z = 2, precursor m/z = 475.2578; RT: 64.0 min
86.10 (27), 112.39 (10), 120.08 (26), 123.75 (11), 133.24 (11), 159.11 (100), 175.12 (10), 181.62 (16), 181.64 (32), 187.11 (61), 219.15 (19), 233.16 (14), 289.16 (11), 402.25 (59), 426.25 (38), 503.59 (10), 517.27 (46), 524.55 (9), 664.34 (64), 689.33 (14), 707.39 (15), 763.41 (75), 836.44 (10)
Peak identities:
y1 +R 175.12
y3 +GG 289.16
y4 +L 402.25
y5 +D 517.27
y6 +F 664.34
y7 +V 763.41
b2 +SV 187.11
a2 159.11
L/I immonium 86.10
F immonium 120.08
Putative peptide: SVVFDLGGR
Reliability: firm, 99%
Other contenders: none
PTMs: none
Elemental formula: C42H68N12O13
Mass error: -1.9 ppm
Matched intensity: 70%
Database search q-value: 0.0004
Cleavage: one end was not made by the enzyme
Residues whose order the peaks leave open: S1-V2

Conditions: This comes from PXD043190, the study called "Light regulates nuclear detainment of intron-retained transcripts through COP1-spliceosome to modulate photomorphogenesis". Source organism: Arabidopsis thaliana. Recorded for this sample: genotype: DCS2 overexpression (YFP tag); treatment: immunoprecipitation bait DCS2 (YFP tag). The peptides result from digestion with trypsin. The spectra come from Orbitrap Fusion, and fragmentation was by HCD.